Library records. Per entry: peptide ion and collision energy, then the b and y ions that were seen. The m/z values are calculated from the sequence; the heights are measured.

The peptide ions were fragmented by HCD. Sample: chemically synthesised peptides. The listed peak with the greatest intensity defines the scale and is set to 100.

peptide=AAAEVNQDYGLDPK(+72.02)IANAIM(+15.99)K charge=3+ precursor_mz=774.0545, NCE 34
m=143.081 h=25 <b2>
m=147.113 h=34 <y1>
m=214.119 h=22 <b3>
m=294.148 h=48 <y2>
m=343.161 h=37 <b4>
m=407.232 h=17 <y3>
m=442.230 h=18 <b5>
m=478.269 h=11 <y4>
m=537.305 h=100 <y9^2+>
m=556.273 h=9 <b6>
m=592.312 h=28 <y5>
m=663.349 h=71 <y6>
m=684.331 h=8 <b7>
m=776.433 h=63 <y7>
m=799.358 h=19 <b8>
m=962.421 h=9 <b9>
m=976.550 h=13 <y8>
m=1019.443 h=14 <b10>
m=1073.602 h=64 <y9>
m=1132.527 h=7 <b11>
m=1188.629 h=9 <y10>
m=1247.554 h=10 <b12>

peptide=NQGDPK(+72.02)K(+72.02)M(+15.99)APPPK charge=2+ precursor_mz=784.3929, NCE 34
m=147.113 h=15 <y1>
m=243.109 h=40 <b2>
m=244.166 h=20 <y2>
m=300.130 h=5 <b3>
m=341.218 h=44 <y3>
m=415.157 h=14 <b4>
m=428.733 h=4 <y7^2+>
m=438.271 h=100 <y4>
m=509.308 h=14 <y5>
m=528.792 h=1 <y8^2+>
m=530.242 h=1 <b8^2+>
m=577.318 h=33 <y9^2+>
m=634.831 h=6 <y10^2+>
m=656.344 h=12 <y6>
m=711.340 h=1 <b12^2+>
m=712.326 h=2 <b6>
m=727.371 h=1 <y12^2+>
m=856.460 h=26 <y7>
m=912.442 h=3 <b7>
m=1056.576 h=4 <y8>
m=1059.478 h=1 <b8>
m=1130.515 h=3 <b9>
m=1153.629 h=46 <y9>
m=1268.656 h=50 <y10>
m=1325.677 h=17 <y11>

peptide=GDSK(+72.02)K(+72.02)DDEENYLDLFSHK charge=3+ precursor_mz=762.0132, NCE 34
m=147.113 h=17 <y1>
m=173.056 h=13 <b2>
m=284.172 h=28 <y2>
m=371.204 h=39 <y3>
m=430.237 h=8 <y7^2+>
m=460.204 h=14 <b4>
m=511.769 h=4 <y8^2+>
m=518.272 h=39 <y4>
m=631.356 h=38 <y5>
m=660.320 h=9 <b5>
m=746.383 h=100 <y6>
m=775.347 h=10 <b6>
m=812.860 h=9 <y13^2+>
m=859.467 h=66 <y7>
m=912.918 h=11 <y14^2+>
m=1022.531 h=37 <y8>
m=1136.573 h=25 <y9>
m=1148.459 h=5 <b9>
m=1262.502 h=6 <b10>
m=1265.616 h=13 <y10>
m=1394.659 h=6 <y11>
m=1624.713 h=5 <y13>

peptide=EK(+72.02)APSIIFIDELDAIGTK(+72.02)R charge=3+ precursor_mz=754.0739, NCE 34
m=175.119 h=48 <y1>
m=330.166 h=18 <b2>
m=406.232 h=21 <b7^2+>
m=476.283 h=22 <y3>
m=479.766 h=18 <b8^2+>
m=533.304 h=100 <y4>
m=646.388 h=54 <y5>
m=698.372 h=34 <b6>
m=717.425 h=52 <y6>
m=811.456 h=76 <b7>
m=832.452 h=74 <y7>
m=945.536 h=44 <y8>
m=958.524 h=19 <b8>
m=1074.579 h=16 <y9>
m=1189.606 h=44 <y10>

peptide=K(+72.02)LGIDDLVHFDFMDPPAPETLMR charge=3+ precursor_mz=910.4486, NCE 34
m=175.119 h=6 <y1>
m=314.207 h=9 <b2>
m=371.229 h=13 <b3>
m=373.697 h=6 <y6^2+>
m=457.742 h=3 <y8^2+>
m=484.313 h=1 <b4>
m=506.268 h=18 <y9^2+>
m=520.291 h=5 <y4>
m=532.293 h=1 <b9^2+>
m=649.334 h=1 <y5>
m=663.340 h=3 <b11^2+>
m=714.367 h=1 <b6>
m=746.387 h=18 <y6>
m=817.424 h=7 <y7>
m=902.413 h=2 <y15^2+>
m=914.476 h=26 <y8>
m=1011.529 h=100 <y9>
m=1063.578 h=2 <b9>
m=1126.556 h=3 <y10>
m=1208.569 h=2 <y21^2+>
m=1210.647 h=2 <b10>
m=1257.597 h=1 <y11>
m=1325.674 h=2 <b11>
m=1404.665 h=3 <y12>
m=1472.742 h=1 <b12>
m=1519.692 h=5 <y13>
m=1666.760 h=3 <y14>
m=1718.809 h=4 <b14>
m=1803.819 h=1 <y15>

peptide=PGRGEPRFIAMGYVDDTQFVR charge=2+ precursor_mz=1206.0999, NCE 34
m=155.081 h=50 <b2>
m=175.119 h=35 <y1>
m=541.299 h=17 <b10^2+>
m=650.362 h=29 <y5>
m=765.389 h=22 <y6>
m=831.403 h=13 <y14^2+>
m=880.416 h=33 <y7>
m=979.484 h=47 <y8>
m=1022.501 h=93 <y17^2+>
m=1142.548 h=30 <y9>
m=1199.569 h=100 <y10>

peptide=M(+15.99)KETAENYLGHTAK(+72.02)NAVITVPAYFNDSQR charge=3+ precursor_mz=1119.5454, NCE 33
m=175.119 h=5 <y1>
m=276.138 h=6 <b2>
m=303.178 h=1 <y2>
m=390.210 h=13 <y3>
m=405.180 h=5 <b3>
m=506.228 h=2 <b4>
m=549.254 h=7 <y9^2+>
m=619.279 h=2 <y5>
m=731.835 h=2 <b13^2+>
m=766.348 h=4 <y6>
m=831.893 h=3 <b14^2+>
m=888.915 h=7 <b15^2+>
m=924.433 h=15 <b16^2+>
m=929.411 h=4 <y7>
m=973.967 h=10 <b17^2+>
m=983.414 h=2 <b8>
m=1000.448 h=4 <y8>
m=1030.510 h=3 <b18^2+>
m=1096.498 h=3 <b9>
m=1097.501 h=100 <y9>
m=1196.569 h=14 <y10>
m=1290.578 h=2 <b11>
m=1297.617 h=27 <y11>
m=1410.701 h=23 <y12>
m=1509.770 h=9 <y13>
m=1580.807 h=2 <y14>
m=1694.850 h=3 <y15>

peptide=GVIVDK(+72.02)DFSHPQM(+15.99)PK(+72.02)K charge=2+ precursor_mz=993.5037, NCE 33
m=147.113 h=9 <y1>
m=157.097 h=18 <b2>
m=270.181 h=100 <b3>
m=347.229 h=14 <y2>
m=369.250 h=12 <b4>
m=444.282 h=86 <y3>
m=484.277 h=5 <b5>
m=591.317 h=13 <y4>
m=594.298 h=5 <y9^2+>
m=816.428 h=74 <y6>
m=858.917 h=8 <y13^2+>
m=953.487 h=12 <y7>
m=1040.519 h=16 <y8>
m=1170.579 h=15 <b10>
m=1187.588 h=16 <y9>
m=1302.615 h=16 <y10>
m=1395.690 h=15 <b12>
m=1502.731 h=5 <y11>
m=1542.726 h=11 <b13>
m=1617.758 h=16 <y12>
m=1716.826 h=13 <y13>

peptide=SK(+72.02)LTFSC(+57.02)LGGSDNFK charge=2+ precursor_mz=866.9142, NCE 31
m=147.113 h=14 <y1>
m=288.155 h=100 <b2>
m=294.181 h=10 <y2>
m=401.239 h=17 <b3>
m=408.224 h=3 <y3>
m=502.287 h=21 <b4>
m=523.251 h=3 <y4>
m=605.792 h=3 <b11^2+>
m=610.283 h=5 <y5>
m=649.356 h=3 <b5>
m=667.305 h=6 <y6>
m=724.326 h=25 <y7>
m=736.388 h=6 <b6>
m=837.410 h=7 <y8>